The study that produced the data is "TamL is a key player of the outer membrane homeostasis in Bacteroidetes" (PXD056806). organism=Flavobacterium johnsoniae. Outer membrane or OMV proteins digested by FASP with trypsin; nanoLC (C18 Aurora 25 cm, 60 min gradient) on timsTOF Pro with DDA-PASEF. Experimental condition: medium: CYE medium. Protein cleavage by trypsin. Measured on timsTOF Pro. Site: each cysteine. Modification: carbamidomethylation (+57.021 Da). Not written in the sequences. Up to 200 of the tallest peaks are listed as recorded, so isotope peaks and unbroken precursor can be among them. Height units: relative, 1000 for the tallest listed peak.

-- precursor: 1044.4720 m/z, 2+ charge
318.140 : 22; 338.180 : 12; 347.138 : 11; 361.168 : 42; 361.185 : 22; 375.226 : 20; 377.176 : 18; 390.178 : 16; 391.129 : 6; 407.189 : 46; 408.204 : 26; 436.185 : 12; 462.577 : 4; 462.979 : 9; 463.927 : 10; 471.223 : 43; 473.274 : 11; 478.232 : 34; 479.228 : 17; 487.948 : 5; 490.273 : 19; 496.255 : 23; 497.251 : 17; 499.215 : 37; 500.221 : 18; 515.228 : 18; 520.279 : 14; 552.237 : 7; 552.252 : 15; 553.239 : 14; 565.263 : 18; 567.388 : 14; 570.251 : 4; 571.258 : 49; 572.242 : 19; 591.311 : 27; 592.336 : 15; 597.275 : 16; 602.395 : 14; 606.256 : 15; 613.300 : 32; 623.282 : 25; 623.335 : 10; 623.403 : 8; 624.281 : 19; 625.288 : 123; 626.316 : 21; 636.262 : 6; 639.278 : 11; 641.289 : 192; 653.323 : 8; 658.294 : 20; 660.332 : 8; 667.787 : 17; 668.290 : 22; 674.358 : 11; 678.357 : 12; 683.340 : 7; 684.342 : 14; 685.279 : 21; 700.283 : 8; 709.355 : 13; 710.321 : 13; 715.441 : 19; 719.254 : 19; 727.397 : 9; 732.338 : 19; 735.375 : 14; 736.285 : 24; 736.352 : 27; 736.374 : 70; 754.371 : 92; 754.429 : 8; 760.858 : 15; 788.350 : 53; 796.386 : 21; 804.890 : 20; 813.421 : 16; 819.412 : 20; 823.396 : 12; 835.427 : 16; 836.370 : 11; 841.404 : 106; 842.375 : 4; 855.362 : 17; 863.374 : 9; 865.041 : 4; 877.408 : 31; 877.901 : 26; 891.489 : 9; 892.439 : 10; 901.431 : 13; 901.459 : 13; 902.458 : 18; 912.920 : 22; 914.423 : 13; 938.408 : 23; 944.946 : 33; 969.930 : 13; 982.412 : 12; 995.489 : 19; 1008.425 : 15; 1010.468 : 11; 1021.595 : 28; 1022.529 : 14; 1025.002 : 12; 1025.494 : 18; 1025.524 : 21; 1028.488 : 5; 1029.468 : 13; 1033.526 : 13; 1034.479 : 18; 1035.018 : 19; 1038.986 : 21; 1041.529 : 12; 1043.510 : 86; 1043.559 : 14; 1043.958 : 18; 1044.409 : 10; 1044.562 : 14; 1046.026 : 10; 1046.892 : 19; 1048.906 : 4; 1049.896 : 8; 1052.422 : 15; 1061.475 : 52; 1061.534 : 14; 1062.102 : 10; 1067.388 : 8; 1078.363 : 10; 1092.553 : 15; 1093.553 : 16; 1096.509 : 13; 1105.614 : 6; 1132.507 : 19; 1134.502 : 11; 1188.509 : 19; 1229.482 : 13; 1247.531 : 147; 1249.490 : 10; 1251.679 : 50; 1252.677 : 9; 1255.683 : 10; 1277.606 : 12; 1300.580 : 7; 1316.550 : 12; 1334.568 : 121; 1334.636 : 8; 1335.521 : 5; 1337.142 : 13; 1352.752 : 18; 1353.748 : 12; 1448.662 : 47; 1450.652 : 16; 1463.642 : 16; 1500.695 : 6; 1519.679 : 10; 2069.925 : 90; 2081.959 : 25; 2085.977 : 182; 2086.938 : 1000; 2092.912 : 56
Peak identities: y2 +YR 338.180 | y4 +GT 496.255 | y5 +E 625.288 | y6 +Y 788.350 | y7 +L 901.431 | y8 +C 1061.475 | y9 +A 1132.507 | y10 +N[Deamidated] 1247.531 | y11 +S 1334.568 | y11++ 667.787 | b4 499.215 | b5 +A 570.251 | b6 +A 641.289 | b7 +L 754.371 | b8 +S 841.404 | b12 1300.580 | b13 +Y 1463.642 | y4-H2O 478.232 | y4-NH3 479.228 | y11-H2O 1316.550 | y13-H2O 1500.695 | b3-H2O 318.140 | b5-H2O 552.252 | b6-H2O 623.282 | b7-H2O 736.374 | b8-H2O 823.396 | b9-H2O 938.408 | a4 471.223 | int TAYA 407.189 | b4 M+1 500.221 | b6-H2O M+1 624.281 | y11++ M+1 668.290
What it could be:
* YTAYAALSN[Deamidated]ACLYEGTYR (confident, 99%)
Modifications: deamidation on N9
Formula: C93H134N22O31S
Observed mass: 2086.929 Da
Stretches of unproven order: Y1-Y4, G15-T16, Y17-R18